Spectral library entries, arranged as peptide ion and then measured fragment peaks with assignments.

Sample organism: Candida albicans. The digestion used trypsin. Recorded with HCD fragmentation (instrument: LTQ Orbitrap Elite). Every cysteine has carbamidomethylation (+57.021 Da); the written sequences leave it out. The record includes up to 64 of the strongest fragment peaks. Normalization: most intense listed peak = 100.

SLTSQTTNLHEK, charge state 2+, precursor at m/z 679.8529
101.072 | 14 = immonium Q; 105.067 | 5; 110.072 | 26 = immonium H; 116.071 | 4; 129.103 | 19 = y1-H2O
130.087 | 10 = y1-NH3; 136.076 | 9; 147.114 | 11 = y1; 161.093 | 7 = int TS-CO; 171.077 | 7 = int TS-H2O
173.130 | 100 = a2; 175.120 | 37; 189.088 | 6 = int TS; 201.125 | 47 = b2; 216.099 | 12 = int SQ
256.167 | 4; 258.109 | 4; 258.146 | 13 = y2-H2O; 261.125 | 4; 267.111 | 7 = int HE
276.157 | 9 = y2; 284.162 | 8 = b3-H2O; 288.204 | 4; 299.136 | 5 = int TSQ-H2O; 302.173 | 11 = b3
317.147 | 5 = int TSQ; 371.194 | 5; 413.217 | 26 = y3; 438.141 | 12; 477.242 | 4 = y8-NH3^2
520.265 | 4 = y9-H2O^2; 526.303 | 6 = y4; 529.271 | 4 = y9^2; 553.268 | 4; 561.303 | 8
570.749 | 4; 570.778 | 4; 579.794 | 5 = y10^2; 614.291 | 7; 614.799 | 12
636.224 | 6; 640.343 | 8 = y5; 656.819 | 5; 663.812 | 5; 669.832 | 8
670.349 | 7; 670.849 | 7 = p-H2O^2; 672.784 | 4; 681.823 | 8; 682.320 | 12
696.336 | 4; 741.394 | 16 = y6; 842.440 | 25 = y7; 906.427 | 4; 918.541 | 4
919.541 | 7; 953.481 | 10 = y8-NH3; 954.469 | 5; 970.502 | 8 = y8; 971.490 | 5
1040.502 | 4 = y9-NH3; 1057.535 | 20 = y9; 1158.582 | 16 = y10; 1182.536 | 11
Estimated confidence: 99%

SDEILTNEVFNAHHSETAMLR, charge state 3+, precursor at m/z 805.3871
101.072 | 22; 102.056 | 24 = immonium E; 110.072 | 86 = immonium H; 120.082 | 35 = immonium F; 129.103 | 32
130.087 | 14; 136.077 | 80; 147.114 | 18; 157.062 | 14; 159.092 | 25
171.114 | 15; 173.129 | 17; 175.073 | 20 = a2; 175.121 | 29 = y1; 185.130 | 32
185.166 | 17; 199.181 | 12; 201.125 | 13; 203.068 | 71 = b2; 213.161 | 11
215.140 | 18; 216.100 | 12; 221.094 | 14; 226.157 | 12; 228.135 | 19
243.135 | 14; 244.167 | 23; 245.078 | 13; 294.182 | 13; 298.215 | 25
323.209 | 20; 332.111 | 100 = b3; 345.145 | 11 = int TNE; 417.201 | 12 = a4; 445.196 | 28 = b4
460.182 | 12; 540.291 | 14; 541.271 | 15 = y9^2; 566.369 | 48; 630.284 | 13
707.341 | 20 = y12^2; 756.877 | 19 = y13^2; 757.380 | 21 = y13^2 13C; 807.435 | 50; 821.397 | 13 = y14^2
854.360 | 12; 878.420 | 20 = y15^2; 925.413 | 16; 928.946 | 39 = y16^2; 929.445 | 53 = y16^2 13C
939.543 | 30; 944.469 | 33 = y8; 977.571 | 25; 985.488 | 28 = y17^2; 985.988 | 37 = y17^2 13C
1026.465 | 12; 1081.518 | 24 = y9; 1099.570 | 13; 1106.596 | 18; 1141.489 | 15
1200.622 | 24; 1243.675 | 13; 1244.646 | 11; 1413.676 | 14 = y12
Estimated confidence: 99%

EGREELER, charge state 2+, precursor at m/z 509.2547
102.056 | 27 = a1; 110.072 | 11; 112.088 | 20 = immonium R-NH3; 115.088 | 18; 116.072 | 16
120.082 | 9; 129.103 | 20; 130.087 | 8; 138.907 | 18; 140.082 | 6
140.904 | 9; 147.114 | 16; 151.085 | 8; 154.061 | 6; 158.093 | 17 = y1-NH3
169.061 | 11 = b2-H2O; 175.120 | 100 = y1; 189.088 | 6; 196.866 | 44; 198.863 | 53
200.860 | 10; 206.895 | 45; 208.892 | 37; 216.925 | 12; 226.119 | 8
254.826 | 24; 256.822 | 53; 258.819 | 14; 262.141 | 18; 264.854 | 8
266.851 | 11; 269.125 | 14; 287.137 | 6 = y2-NH3; 304.163 | 17 = y2; 308.136 | 14
343.172 | 7 = b3; 378.669 | 8; 382.201 | 7; 407.708 | 10 = y6-NH3^2; 409.210 | 10
416.228 | 9; 417.247 | 25 = y3; 444.733 | 46 = y7^2; 452.208 | 7; 472.217 | 7 = b4
474.270 | 19; 500.249 | 51 = p-H2O^2; 511.243 | 11; 528.282 | 6 = y4-H2O; 546.292 | 22 = y4
573.265 | 9 = a5; 583.248 | 6 = b5-H2O; 601.263 | 23 = b5; 657.320 | 10 = y5-H2O; 675.335 | 28 = y5
686.349 | 9 = a6; 714.344 | 18 = b6; 815.398 | 13 = a7; 843.389 | 33 = b7; 845.385 | 6
861.391 | 8; 868.366 | 7; 996.463 | 28; 998.426 | 5
Estimated confidence: 99%

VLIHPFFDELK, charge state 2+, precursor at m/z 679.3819
101.072 | 16; 102.056 | 20 = immonium E; 104.054 | 10; 110.072 | 100 = immonium H; 120.082 | 55 = immonium F
129.067 | 8; 129.103 | 69 = y1-H2O; 130.087 | 30 = y1-NH3; 136.076 | 34; 141.066 | 8
141.103 | 9; 145.098 | 11; 147.114 | 46 = y1; 157.134 | 19; 159.092 | 12
166.062 | 10; 169.135 | 12; 171.114 | 48; 173.093 | 9; 173.129 | 11
175.120 | 17; 185.129 | 10; 185.166 | 34 = a2; 186.125 | 10; 187.145 | 11
197.130 | 21; 199.182 | 17; 201.125 | 17; 204.136 | 26; 212.104 | 9
213.161 | 40 = b2; 215.140 | 20; 217.135 | 10; 223.158 | 12; 227.176 | 8
228.136 | 8; 229.119 | 23; 242.151 | 56; 244.167 | 10; 245.078 | 15
245.130 | 11; 251.151 | 15; 260.198 | 19 = y2; 294.182 | 8; 299.174 | 12
317.220 | 11; 327.241 | 11; 358.167 | 14; 435.312 | 10 = a4; 463.307 | 10 = b4
507.226 | 10 = int PFFD; 636.268 | 11 = int PFFDE; 659.418 | 14; 661.505 | 12; 662.313 | 9
681.352 | 8; 775.400 | 9; 815.508 | 18; 874.468 | 8; 890.484 | 11
895.461 | 51 = y7; 969.517 | 10 = b8; 1003.568 | 29; 1032.524 | 10 = y8
Estimated confidence: 99%